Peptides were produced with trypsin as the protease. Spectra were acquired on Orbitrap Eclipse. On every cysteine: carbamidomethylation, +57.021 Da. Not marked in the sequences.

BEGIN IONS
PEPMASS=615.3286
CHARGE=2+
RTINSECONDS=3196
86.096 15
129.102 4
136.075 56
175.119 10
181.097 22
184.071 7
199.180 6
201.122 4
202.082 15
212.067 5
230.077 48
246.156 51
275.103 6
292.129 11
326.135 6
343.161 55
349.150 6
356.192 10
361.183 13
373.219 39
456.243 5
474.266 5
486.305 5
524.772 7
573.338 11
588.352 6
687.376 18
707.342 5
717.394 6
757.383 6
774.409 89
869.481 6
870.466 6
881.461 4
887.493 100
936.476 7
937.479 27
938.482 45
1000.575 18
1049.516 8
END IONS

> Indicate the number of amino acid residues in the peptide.
Length: 11 residues.

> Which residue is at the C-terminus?
R (arginine).

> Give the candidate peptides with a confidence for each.
NDILSNSIPTR
Certainty: 99%

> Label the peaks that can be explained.
86.10	immonium L/I
175.12	y1
201.12	LS internal
202.08	a2
212.07	b2-H2O
230.08	b2
326.14	b3-NH3
343.16	b3
356.19	y3-NH3
373.22	y3
456.24	b4
486.31	y4
573.34	y5
687.38	y6
757.38	y7-NH3
774.41	y7
869.48	y8-H2O
870.47	y8-NH3
887.49	y8
936.48	b9-H2O
1000.58	y9